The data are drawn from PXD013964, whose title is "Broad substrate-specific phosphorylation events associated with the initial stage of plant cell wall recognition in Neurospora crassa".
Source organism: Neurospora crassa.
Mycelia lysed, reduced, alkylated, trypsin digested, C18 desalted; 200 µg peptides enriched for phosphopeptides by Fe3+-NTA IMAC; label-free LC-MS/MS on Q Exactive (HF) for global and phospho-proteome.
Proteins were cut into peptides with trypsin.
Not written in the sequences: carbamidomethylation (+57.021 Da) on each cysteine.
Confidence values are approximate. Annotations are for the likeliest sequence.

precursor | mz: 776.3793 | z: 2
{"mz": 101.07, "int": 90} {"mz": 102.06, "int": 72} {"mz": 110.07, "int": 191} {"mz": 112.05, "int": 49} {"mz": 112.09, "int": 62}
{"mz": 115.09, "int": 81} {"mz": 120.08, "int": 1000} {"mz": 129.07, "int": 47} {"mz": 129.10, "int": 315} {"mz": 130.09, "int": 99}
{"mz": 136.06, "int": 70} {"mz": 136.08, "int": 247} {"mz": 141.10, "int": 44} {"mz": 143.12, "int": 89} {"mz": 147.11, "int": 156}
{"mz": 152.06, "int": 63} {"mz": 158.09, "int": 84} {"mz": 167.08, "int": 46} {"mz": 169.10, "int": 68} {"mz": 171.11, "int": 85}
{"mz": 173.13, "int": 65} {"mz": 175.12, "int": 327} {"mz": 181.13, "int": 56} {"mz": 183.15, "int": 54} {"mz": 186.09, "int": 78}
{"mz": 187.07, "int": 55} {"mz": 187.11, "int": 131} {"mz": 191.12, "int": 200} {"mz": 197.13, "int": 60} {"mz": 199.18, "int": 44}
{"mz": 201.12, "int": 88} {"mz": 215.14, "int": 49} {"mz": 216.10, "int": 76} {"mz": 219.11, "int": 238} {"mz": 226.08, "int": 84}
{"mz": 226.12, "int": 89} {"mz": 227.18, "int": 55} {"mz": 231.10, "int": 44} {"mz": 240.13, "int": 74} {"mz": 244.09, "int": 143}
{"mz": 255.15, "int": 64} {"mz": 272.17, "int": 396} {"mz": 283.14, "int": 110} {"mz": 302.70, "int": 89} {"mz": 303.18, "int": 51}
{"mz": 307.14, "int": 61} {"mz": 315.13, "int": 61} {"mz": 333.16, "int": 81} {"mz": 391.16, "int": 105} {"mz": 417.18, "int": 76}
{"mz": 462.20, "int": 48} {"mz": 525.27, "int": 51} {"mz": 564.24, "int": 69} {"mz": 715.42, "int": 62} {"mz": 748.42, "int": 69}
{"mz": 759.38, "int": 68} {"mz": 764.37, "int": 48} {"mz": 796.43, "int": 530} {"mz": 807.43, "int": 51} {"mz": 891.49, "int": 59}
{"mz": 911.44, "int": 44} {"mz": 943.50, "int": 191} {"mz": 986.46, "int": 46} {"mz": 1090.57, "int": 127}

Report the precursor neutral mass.
It comes to 1550.744 Da, via (m/z − 1.00728) × 2.

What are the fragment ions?
* 175.12 = y1 +R
* 272.17 = y2 +P
* 796.43 = y7
* 943.50 = y8 +F
* 1090.57 = y9 +F
* 219.11 = b2 +FA
* 333.16 = b3 +N
* 462.20 = b4 +E
* 158.09 = y1-NH3
* 255.15 = y2-NH3
* 191.12 = a2
* 186.09 = int. AN
* 216.10 = int. NE-CO
* 226.08 = int. NE-H2O
* 244.09 = int. NE
* 283.14 = int. PGQ
* 315.13 = int. ANE
* 391.16 = int. NEF
* 525.27 = int. PGQIE
* 101.07 = Imm-Q
* 102.06 = Imm-E
* 112.09 = Imm-R-NH3
* 120.08 = Imm-F

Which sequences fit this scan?
#1 FANEFFPGQIEPR (confidence 0.99)

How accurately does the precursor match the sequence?
Theoretical m/z = 776.3832, thus error = -5.0 ppm.

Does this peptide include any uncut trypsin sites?
The peptide contains none.

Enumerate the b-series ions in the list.
b2, b3 and b4.

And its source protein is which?
Glycerol-3-phosphate dehydrogenase [NAD(+)] (NCU00742, Q7SED6), residues 418 to 430.